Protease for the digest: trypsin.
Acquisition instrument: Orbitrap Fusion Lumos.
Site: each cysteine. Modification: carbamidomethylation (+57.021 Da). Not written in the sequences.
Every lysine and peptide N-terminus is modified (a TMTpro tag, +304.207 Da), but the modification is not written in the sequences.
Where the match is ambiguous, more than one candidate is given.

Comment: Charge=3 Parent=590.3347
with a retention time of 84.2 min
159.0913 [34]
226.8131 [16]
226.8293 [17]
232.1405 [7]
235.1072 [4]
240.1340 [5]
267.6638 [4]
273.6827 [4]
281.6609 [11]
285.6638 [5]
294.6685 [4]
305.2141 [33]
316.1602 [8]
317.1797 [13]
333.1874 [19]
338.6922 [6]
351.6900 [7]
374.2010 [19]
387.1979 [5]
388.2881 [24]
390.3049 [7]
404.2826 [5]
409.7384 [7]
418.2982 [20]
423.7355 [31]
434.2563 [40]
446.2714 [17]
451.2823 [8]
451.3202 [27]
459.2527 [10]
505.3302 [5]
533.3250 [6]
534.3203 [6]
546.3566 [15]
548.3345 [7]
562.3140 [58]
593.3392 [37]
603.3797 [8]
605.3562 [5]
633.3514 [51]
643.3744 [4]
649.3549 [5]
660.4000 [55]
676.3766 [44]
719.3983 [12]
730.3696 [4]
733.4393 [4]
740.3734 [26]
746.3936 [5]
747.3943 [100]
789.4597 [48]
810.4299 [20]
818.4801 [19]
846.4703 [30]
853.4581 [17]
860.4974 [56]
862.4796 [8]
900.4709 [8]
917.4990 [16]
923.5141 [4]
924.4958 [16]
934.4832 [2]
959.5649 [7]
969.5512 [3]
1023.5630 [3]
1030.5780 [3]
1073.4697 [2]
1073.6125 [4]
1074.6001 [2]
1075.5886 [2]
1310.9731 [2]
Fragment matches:
159.0913 immonium W
305.2141 cleaved tag
390.3049 a1
418.2982 b1
451.3202 y1
546.3566 b2
548.3345 y2
603.3797 b3
643.3744 b4-NH3
660.4000 b4
810.4299 y4
818.4801 a5
846.4703 b5
923.5141 y5
959.5649 b6
1074.6001 b7
Top hit: IQGGWLDFD(-h2o)K
Probability: 85%
Alternative assignments: IQGGWLD(-h2o)FDK [5%]
Monoisotopic mass: 1767.9805 Da
Mass error: +1.0 ppm
Matched intensity: 26%
Bonds covered: 9 of 9
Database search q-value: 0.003
Source protein: Large ribosomal subunit protein uL1 (rplA, Q6MJ04)
Position in protein: 102-111
Species: Bdellovibrio bacteriovorus
Measured neutral mass: 1767.982 Da
Order not fixed by the main ion series: none